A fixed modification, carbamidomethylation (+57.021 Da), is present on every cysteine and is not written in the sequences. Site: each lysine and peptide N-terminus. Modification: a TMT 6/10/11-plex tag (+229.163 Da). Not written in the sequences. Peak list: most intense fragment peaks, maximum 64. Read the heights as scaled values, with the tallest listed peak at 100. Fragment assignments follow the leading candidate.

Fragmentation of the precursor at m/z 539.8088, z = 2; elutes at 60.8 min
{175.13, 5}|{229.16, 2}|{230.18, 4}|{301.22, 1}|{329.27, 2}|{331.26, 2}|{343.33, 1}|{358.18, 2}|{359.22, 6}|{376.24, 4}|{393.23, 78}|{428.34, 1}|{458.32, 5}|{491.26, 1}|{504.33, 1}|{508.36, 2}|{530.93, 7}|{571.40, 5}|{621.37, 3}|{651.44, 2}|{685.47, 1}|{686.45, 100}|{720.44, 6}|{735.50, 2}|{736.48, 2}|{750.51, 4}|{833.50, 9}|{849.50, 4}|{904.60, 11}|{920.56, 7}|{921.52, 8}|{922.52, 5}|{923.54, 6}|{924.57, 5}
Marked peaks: 175.13 y1 | 331.26 a1 | 359.22 b1 | 376.24 y3-NH3 | 393.23 y3 | 458.32 b2 | 530.93 precursor-H2O++ | 571.40 b3 | 621.37 y5 | 686.45 b4 | 720.44 y6 | 833.50 b5 | 904.60 b6
Ranking: {"EVIDFAR": 0.99}
PTMs: only the fixed ones; Elemental formula: C46[13C]4H80N11[15N]O14; Calculated mass: 1077.6021 Da; Mass error: +0.8 ppm; Explained intensity: 79%; Cleavages seen: 6 of 6; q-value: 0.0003; Protein match: Large ribosomal subunit protein mL43 (MRPL43, Q8N983); Residues: 50-56; Residues whose order the peaks leave open: none

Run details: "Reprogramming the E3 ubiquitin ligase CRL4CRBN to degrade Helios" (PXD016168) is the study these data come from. Organism of origin: Homo sapiens. Experimental condition: run type: fraction series; strain: Jurkat; material: cells; health: T-cell acute lymphoblastic leukemia cell line; time: 4 hours; tmt channels: vehicle (DMSO) x3, ALV1 1 µM, ALV2 1 µM; fraction: 9. Protease: trypsin. How were the spectra acquired? On Orbitrap Fusion Lumos, using CID. Low-resolution MS/MS; allow 0.5 m/z on fragment masses.